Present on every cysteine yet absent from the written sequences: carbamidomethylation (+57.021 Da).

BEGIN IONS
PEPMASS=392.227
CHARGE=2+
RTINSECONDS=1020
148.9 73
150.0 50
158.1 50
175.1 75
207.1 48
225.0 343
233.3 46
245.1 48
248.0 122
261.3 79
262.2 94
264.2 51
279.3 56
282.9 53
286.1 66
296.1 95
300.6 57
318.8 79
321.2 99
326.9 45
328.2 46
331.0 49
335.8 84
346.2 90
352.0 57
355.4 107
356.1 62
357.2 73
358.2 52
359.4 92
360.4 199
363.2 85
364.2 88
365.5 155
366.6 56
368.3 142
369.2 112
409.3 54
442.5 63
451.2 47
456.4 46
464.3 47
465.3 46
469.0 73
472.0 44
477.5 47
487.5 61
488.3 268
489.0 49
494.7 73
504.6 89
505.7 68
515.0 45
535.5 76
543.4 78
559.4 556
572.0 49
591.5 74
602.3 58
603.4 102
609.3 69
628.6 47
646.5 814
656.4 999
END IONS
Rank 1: HSALISR (confidence 0.65); HSAVLTR (confidence 0.30)
More than one sequence is compatible with the scan.
Neutral mass: 782.439 Da
Identified fragments under the best match: y_1-NH3 (158.1); y_1 (175.1); b_2-H2O (207.1); b_2 (225.0); y_2 (262.2); b_3 (296.1); b_4 (409.3); y_4 (488.3); y_5 (559.4); b_6 (609.3); y_6 (646.5)

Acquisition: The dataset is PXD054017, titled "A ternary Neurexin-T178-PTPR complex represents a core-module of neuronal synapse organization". The study's record names Mus musculus and Rattus norvegicus. Recorded for this sample: material: brain membrane fraction; genotype: HA-CBLN1 knock-in; treatment: affinity purification with anti-HA-CBLN1; method: Orbitrap Elite, CID top10. Protease used: trypsin. Fragment tolerance: 0.5 m/z.